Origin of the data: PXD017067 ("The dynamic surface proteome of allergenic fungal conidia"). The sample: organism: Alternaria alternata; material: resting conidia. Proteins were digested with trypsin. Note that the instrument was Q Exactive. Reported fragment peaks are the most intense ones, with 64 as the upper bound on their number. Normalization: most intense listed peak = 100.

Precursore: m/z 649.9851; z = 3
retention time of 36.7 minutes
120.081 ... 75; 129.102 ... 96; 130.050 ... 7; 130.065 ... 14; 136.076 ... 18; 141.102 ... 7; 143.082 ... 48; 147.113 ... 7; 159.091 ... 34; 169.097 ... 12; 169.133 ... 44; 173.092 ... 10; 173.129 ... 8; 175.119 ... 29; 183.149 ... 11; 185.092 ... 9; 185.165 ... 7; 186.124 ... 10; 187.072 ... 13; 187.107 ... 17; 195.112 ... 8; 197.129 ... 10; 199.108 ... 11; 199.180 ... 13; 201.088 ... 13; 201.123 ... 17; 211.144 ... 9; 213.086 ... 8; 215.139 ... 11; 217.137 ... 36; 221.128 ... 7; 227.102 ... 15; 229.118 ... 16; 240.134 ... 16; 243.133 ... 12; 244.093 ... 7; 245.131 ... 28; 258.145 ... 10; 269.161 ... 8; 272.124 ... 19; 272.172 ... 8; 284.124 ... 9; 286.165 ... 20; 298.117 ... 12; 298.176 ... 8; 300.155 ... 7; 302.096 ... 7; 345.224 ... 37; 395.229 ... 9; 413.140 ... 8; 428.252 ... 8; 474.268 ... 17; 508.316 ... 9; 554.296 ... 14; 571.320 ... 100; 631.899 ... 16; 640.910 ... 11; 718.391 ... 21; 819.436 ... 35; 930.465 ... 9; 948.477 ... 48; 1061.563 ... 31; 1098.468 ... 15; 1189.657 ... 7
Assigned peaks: 175.119 y1, 345.224 y3, 474.268 y4, 571.320 y5, 286.165 y5^2+, 718.391 y6, 819.436 y7, 948.477 y8, 1061.563 y9, 1189.657 y10, 143.082 b2, 272.124 b3, 554.296 y5-17, 930.465 y8-18, 173.092 AE-28 internal, 187.072 GE internal, 199.108 PE-28 internal, 201.088 AE internal, 215.139 IE-28 internal, 227.102 PE internal, 240.134 EK-18 internal, 243.133 IE internal, 258.145 EK internal, 284.124 PEG internal, 300.155 EGI internal, 302.096 DGE internal, 428.252 GEKI internal, 120.081 imm(F), 159.091 imm(W)
Matches:
1. AAEWDGEKIETFPEGIR (prob. 99%)
PTMs: none | Chemical formula: C87H130N22O29 | Error: -2.0 ppm | Share of listed intensity explained: 56% | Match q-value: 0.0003 | Protein: NADH-ubiquinone oxidoreductase 29.9 kDa subunit (AA0117_g1308, A0A177E0R7) | Residues: 124-140 | Order not shown by the fragments: W4-E7, G15-I16